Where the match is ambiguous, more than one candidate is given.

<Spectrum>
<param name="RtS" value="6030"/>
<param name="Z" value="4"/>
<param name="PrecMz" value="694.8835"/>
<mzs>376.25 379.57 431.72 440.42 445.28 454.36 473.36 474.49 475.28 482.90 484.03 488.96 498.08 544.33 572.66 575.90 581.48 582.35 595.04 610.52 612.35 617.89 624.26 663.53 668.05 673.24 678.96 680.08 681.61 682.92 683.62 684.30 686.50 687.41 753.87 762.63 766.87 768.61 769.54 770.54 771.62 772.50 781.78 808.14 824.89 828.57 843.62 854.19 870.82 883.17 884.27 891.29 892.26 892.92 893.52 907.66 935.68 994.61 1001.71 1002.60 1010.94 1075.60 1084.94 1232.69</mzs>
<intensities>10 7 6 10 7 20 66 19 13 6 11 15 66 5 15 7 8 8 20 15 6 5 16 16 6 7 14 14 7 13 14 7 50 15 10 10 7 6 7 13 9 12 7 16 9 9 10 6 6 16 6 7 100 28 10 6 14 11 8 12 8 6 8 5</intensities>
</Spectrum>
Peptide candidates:
1) [+229.1629]-IILNSHSPAGSAAISQQDFHPK[+229.1629] [firm, 99%]
Modifications: a TMT 6/10/11-plex tag on the N-terminus and a TMT 6/10/11-plex tag on K22
Intensity explained: 52%
Cleavages seen: 12 of 21
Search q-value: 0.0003
Precursor neutral mass: 2775.505 Da
Order not shown by the fragments: I1-N4, G10-I14, Q16-D18
Fragment ions: 376.25 = y1 | 379.57 = y4(2+) | 454.36 = b6(2+) | 473.36 = y2 | 474.49 = y2 M+1 | 498.08 = b7(2+) | 610.52 = y3 | 624.26 = y16(3+) | 683.62 = b4 | 770.54 = b5 | 771.62 = b5 M+1 | 772.50 = b14-H2O(2+) | 781.78 = b14(2+) | 808.14 = y13(2+) | 824.89 = b15(2+) | 843.62 = y14(2+) | 883.17 = y15-H2O(2+) | 892.26 = y15(2+) | 907.66 = b6 | 935.68 = y16(2+) | 994.61 = b7 | 1001.71 = b18-H2O(2+) | 1010.94 = b18(2+)

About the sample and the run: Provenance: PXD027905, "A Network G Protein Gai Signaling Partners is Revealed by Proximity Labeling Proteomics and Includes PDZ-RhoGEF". The sample material stems from Homo sapiens. Protein cleavage by trypsin. The mass spectrometer used was Orbitrap Fusion, with CID as the fragmentation method. Low-resolution MS/MS; allow 0.5 m/z on fragment masses.